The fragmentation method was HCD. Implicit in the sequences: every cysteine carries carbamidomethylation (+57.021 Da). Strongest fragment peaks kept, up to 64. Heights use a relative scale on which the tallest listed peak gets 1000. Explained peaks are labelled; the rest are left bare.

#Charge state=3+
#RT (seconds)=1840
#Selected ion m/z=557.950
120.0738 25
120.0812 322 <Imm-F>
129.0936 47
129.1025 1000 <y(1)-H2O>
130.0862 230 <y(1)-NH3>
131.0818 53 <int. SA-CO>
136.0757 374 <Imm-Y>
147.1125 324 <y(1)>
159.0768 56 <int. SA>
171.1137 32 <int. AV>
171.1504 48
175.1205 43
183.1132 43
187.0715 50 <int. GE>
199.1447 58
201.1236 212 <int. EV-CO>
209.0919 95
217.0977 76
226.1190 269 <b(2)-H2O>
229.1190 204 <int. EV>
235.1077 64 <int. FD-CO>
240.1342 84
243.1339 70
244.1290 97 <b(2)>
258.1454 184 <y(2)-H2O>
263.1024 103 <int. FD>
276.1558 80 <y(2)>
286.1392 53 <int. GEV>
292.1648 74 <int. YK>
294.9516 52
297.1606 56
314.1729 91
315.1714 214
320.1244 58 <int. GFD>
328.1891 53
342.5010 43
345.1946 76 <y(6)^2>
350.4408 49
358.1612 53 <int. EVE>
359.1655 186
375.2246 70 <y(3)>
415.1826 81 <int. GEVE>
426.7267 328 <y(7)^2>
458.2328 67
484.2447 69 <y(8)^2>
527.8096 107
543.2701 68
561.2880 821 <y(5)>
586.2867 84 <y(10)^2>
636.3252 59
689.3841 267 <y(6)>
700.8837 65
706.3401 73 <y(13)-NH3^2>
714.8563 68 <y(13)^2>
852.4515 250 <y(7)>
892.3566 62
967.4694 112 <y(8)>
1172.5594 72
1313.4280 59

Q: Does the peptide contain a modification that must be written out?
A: No.

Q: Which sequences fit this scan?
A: DKSAVGFDYKGEVEK [0.90]

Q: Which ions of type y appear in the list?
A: y1, y2, y3, y5, y6, y7, y8, y10 and y13.

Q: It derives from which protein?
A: Hematopoietic lineage cell-specific protein (HCLS1, P14317), residues 132 to 146.